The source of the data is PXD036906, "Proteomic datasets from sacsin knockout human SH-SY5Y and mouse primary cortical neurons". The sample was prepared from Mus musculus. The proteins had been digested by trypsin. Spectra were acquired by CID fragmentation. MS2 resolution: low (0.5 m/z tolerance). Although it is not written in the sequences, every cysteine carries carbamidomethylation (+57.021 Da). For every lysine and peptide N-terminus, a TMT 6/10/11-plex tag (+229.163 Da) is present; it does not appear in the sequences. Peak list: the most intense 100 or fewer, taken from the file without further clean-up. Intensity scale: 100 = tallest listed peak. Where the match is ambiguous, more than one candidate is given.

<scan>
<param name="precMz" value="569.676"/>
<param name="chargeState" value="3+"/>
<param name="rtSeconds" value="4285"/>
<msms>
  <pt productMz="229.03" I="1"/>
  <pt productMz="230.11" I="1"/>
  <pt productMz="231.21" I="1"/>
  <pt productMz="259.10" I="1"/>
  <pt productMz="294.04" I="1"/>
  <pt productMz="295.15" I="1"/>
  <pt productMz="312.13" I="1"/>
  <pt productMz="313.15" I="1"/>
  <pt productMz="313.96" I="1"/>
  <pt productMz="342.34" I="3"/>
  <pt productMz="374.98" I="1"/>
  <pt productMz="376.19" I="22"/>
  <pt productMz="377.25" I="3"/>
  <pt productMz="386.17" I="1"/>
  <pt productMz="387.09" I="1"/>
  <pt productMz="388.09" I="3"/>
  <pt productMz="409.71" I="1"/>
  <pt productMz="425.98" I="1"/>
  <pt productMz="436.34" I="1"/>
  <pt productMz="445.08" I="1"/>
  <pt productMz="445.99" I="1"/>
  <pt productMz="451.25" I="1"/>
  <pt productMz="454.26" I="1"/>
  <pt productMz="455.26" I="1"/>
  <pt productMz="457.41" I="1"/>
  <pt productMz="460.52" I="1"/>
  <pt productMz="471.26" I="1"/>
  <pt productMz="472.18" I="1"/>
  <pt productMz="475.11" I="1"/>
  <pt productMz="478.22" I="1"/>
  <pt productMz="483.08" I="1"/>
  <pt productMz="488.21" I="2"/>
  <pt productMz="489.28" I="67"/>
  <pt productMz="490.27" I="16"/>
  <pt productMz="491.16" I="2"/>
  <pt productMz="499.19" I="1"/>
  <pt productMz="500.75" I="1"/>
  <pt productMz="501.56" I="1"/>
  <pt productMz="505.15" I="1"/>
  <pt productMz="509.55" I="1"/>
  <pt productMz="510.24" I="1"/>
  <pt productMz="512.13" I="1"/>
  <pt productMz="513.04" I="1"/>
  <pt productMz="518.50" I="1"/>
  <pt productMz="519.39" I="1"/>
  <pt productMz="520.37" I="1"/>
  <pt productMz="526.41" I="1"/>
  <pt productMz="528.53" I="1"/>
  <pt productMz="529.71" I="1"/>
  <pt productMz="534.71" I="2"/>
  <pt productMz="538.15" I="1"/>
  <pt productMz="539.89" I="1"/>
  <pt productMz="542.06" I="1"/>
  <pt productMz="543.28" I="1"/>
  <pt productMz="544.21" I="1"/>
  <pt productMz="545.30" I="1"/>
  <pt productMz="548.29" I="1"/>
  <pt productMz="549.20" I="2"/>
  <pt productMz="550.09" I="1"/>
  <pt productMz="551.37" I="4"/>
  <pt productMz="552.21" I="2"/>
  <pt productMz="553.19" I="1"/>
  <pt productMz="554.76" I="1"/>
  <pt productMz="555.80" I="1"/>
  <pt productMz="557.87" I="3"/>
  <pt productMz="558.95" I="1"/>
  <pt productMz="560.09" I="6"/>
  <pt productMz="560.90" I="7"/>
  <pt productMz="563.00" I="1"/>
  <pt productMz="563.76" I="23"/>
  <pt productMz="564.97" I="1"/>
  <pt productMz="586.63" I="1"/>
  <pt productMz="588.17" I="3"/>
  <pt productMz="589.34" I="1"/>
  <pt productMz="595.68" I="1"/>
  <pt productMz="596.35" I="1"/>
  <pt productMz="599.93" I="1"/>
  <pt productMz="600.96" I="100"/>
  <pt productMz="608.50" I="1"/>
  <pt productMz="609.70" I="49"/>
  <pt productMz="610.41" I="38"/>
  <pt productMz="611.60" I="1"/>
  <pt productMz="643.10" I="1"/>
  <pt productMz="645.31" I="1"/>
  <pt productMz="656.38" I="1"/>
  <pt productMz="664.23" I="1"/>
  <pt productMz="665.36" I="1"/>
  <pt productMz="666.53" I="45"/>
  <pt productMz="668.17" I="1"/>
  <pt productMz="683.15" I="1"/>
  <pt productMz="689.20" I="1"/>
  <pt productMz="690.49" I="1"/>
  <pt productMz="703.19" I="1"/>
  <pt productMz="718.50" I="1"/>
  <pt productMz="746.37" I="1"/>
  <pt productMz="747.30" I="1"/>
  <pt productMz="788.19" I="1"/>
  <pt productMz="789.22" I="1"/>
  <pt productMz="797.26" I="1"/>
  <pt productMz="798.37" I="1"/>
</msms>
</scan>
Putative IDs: {"MLSAGVTETVLK": 0.90}
Modified residues: only the fixed ones; Bonds covered: 4 of 11
Interpreted peaks: 376.19: y1, 377.25: y1 13C, 489.28: y2, 490.27: y2 13C, 551.37: b9-H2O++, 560.09: b9++, 560.90: b3, 563.76: precursor-H2O+++, 588.17: y3, 589.34: y3 13C, 600.96: b10-H2O++, 609.70: b10++, 666.53: b11++